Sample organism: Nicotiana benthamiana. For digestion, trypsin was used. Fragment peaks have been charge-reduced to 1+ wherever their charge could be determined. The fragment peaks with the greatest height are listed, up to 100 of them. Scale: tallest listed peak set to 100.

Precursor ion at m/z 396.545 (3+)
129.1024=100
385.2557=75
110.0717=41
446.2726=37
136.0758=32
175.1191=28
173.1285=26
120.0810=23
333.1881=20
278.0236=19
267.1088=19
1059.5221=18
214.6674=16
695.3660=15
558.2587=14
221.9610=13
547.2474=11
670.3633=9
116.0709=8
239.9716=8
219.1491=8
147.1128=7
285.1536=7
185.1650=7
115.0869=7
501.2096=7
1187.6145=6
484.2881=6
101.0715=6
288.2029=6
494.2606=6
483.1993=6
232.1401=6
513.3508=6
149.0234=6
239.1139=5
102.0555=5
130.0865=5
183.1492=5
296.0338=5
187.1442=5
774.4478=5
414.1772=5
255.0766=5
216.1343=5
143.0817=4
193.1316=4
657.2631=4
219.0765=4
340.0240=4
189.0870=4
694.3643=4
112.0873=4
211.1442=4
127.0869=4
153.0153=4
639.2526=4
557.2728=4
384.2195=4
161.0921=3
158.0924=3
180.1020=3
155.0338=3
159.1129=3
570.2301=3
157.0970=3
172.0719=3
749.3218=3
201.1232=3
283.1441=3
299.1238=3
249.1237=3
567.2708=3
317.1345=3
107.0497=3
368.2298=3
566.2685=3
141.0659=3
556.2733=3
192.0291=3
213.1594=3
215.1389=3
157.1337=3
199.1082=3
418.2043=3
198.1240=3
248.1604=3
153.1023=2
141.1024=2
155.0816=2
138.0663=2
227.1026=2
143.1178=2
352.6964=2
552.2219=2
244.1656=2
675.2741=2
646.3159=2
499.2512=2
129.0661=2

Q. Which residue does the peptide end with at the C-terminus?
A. It is arginine (R).

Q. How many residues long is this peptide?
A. Residue count: 10.

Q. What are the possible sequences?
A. HEFSSSKPLR
Certainty: 0.99

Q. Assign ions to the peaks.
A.
* 385.26 = y3
* 110.07 = imm H
* 175.12 = y1
* 120.08 = imm F
* 267.11 = b2
* 501.21 = b4
* 1187.61 = precursor
* 288.20 = y2
* 483.20 = b4-H2O
* 513.35 = y4
* 239.11 = a2
* 102.06 = imm E
* 774.45 = y7
* 414.18 = b3
* 193.13 = y3^2+
* 657.26 = b6-H2O
* 112.09 = imm R-NH3
* 158.09 = y1-NH3
* 570.23 = b5-H2O
* 368.23 = y3-NH3
* 675.27 = b6

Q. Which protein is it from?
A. Pumilio homolog 2-like isoform X1 (LOC104247748, A0A1U7YG70, Nicotiana sylvestris), residues 229 to 238 (not unique: other genes encoding it, 2).